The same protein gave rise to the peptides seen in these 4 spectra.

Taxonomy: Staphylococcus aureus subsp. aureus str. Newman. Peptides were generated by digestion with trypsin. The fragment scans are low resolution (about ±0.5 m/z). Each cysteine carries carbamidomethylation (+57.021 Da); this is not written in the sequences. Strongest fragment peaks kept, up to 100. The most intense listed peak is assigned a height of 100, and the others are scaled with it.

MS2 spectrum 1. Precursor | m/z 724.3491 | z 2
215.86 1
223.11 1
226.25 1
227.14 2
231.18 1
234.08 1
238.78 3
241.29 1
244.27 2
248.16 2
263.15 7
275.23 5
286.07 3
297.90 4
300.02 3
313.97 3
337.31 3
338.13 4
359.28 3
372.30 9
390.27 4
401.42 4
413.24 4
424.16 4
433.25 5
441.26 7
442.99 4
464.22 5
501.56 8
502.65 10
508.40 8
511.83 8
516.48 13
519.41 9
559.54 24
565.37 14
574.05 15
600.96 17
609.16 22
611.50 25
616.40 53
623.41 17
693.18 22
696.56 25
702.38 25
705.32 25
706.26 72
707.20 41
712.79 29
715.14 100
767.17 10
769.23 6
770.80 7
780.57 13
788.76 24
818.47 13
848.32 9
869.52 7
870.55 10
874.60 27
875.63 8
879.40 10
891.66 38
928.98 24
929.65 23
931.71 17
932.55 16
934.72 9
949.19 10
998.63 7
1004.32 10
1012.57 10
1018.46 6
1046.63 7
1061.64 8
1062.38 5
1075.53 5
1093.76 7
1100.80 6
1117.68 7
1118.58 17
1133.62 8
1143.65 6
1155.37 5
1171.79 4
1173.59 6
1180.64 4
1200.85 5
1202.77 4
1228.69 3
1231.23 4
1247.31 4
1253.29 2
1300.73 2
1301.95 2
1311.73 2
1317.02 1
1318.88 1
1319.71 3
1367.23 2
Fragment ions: 275.23 = y2, 359.28 = a4, 372.30 = y3-H2O, 390.27 = y3, 516.48 = b5, 519.41 = y4, 616.40 = y11(2+), 705.32 = y6, 715.14 = precursor-H2O(2+), 818.47 = y7, 929.65 = b9, 1061.64 = y9, 1118.58 = y10, 1173.59 = b11
Sequence: TDLGENIGEEDKK (very strong)

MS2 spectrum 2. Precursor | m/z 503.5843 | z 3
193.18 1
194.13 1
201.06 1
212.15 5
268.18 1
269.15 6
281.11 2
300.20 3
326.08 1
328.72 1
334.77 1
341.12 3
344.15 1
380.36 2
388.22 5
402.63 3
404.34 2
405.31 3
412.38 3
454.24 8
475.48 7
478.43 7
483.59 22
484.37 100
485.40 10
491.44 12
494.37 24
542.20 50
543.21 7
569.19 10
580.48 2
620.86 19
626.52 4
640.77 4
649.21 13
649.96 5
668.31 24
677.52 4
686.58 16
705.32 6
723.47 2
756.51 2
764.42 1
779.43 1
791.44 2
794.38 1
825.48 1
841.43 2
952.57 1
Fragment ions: 212.15 = y2, 269.15 = b2, 341.12 = y3, 402.63 = y7(2+), 412.38 = b7-H2O(2+), 454.24 = y4, 484.37 = y8(2+), 542.20 = b5, 543.21 = b5 iso1, 569.19 = y5, 620.86 = y11(2+), 649.21 = b11(2+), 668.31 = y6, 686.58 = y12(2+), 705.32 = b6, 841.43 = b7
Sequence: HMGTDYK[Label:13C(6)15N(2)]VDIEGK[Label:13C(6)15N(2)] (very strong)

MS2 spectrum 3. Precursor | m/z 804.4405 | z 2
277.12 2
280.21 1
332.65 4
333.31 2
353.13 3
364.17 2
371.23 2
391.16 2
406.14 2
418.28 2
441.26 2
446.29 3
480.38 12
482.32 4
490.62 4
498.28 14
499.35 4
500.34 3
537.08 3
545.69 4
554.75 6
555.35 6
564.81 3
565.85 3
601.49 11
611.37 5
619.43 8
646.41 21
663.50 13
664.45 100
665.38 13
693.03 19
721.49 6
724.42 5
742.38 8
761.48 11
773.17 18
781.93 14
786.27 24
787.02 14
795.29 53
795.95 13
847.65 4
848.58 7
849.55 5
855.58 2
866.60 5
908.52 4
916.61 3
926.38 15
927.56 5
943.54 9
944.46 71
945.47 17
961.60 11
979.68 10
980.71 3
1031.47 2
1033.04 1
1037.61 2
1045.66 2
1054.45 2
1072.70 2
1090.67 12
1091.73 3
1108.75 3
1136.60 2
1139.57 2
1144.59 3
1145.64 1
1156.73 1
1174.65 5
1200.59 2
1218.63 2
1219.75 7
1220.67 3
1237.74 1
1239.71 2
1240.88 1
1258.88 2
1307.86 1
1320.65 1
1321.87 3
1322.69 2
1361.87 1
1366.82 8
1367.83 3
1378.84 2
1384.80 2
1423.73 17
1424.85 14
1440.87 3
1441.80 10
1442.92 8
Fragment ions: 353.13 = b3-H2O, 371.23 = b3, 446.29 = y3-H2O, 482.32 = b4-H2O, 601.49 = a5, 611.37 = b5-H2O, 619.43 = y10(2+), 646.41 = y5-H2O, 664.45 = y5, 665.38 = y5 iso1, 693.03 = y11(2+), 724.42 = b6-H2O, 742.38 = b6, 795.29 = precursor-H2O(2+), 848.58 = y7-H2O, 866.60 = y7, 926.38 = b8-H2O, 944.46 = b8, 945.47 = b8 iso1, 961.60 = y8-H2O, 979.68 = y8, 980.71 = y8 iso1, 1031.47 = b9, 1090.67 = y9-H2O, 1108.75 = y9, 1144.59 = b10, 1145.64 = b10 iso1, 1219.75 = y10-H2O, 1366.82 = y11-H2O, 1384.80 = y11, 1423.73 = b12, 1424.85 = b12 iso1
Sequence: SK[Label:13C(6)15N(2)]FEELSDSLIR[Label:13C(6)15N(4)]R[Label:13C(6)15N(4)] (very strong)

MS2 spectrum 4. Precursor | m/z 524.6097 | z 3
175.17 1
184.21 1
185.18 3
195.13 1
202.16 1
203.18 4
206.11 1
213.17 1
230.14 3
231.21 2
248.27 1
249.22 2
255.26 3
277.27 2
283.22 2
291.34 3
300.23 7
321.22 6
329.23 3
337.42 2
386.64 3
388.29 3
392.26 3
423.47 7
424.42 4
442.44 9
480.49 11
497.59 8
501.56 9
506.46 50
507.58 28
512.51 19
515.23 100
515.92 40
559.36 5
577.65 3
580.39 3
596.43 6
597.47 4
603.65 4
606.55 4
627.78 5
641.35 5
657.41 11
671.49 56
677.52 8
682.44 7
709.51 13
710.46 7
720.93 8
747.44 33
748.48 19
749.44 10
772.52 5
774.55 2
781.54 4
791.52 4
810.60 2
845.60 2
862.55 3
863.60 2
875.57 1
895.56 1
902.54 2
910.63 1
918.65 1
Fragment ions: 203.18 = a2, 291.34 = y2, 388.29 = y3-H2O, 501.56 = y9-H2O(2+), 641.35 = b12(2+), 671.49 = y12(2+), 677.52 = y6, 682.44 = b6, 709.51 = b13(2+), 720.93 = y13(2+), 781.54 = b7, 791.52 = y7
Sequence: MVK[Label:13C(6)15N(2)]DAEVNAEADK[Label:13C(6)15N(2)]K[Label:13C(6)15N(2)] (very strong)

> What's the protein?
Chaperone protein DnaK (dnaK, A6QHC3).

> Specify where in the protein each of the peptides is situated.
HMGTDYKVDIEGK (70-82), SKFEELSDSLIRR (273-285), MVKDAEVNAEADKK (485-498), TDLGENIGEEDKK (521-533).

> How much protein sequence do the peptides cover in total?
Coverage 9% (53/610 residues).